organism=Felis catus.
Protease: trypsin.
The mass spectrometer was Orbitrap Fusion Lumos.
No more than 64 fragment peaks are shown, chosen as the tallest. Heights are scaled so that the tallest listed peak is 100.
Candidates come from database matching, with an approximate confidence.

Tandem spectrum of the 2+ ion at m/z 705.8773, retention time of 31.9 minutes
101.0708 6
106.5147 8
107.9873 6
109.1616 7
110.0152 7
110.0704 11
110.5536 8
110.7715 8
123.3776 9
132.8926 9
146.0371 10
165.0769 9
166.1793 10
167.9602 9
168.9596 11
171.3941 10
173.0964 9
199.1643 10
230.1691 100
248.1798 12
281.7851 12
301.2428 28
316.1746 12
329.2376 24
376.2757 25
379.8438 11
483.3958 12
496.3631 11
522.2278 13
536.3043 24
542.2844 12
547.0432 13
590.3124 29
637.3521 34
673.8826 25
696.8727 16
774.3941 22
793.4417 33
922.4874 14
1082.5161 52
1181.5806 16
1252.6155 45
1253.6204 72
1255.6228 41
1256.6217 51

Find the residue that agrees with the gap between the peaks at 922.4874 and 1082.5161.
The gap amounts to 160.0287; the matching residue is cysteine (C) with carbamidomethylation at residue mass 160.0306.

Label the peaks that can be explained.
230.17: tag ion
301.24: a1
329.24: b1
376.28: y1
536.30: y2
590.31: a3
637.35: y3
696.87: prec-H2O++
774.39: b5
793.44: y5
922.49: y6
1082.52: y7

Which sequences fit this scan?
(tmt)-VC(cam)EGVTC(cam)K(tmt)
Confidence: 0.99
Next best: n/a

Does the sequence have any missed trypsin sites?
None.

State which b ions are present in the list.
b1 and b5.

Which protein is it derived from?
Complement C5 (C5, A0ABI7X0N2), residues 1520 to 1527.

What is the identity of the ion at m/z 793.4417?
The peak at m/z 793.4417 is assigned to y5, which represents the last 5 residues (GVTCK), charge 1+.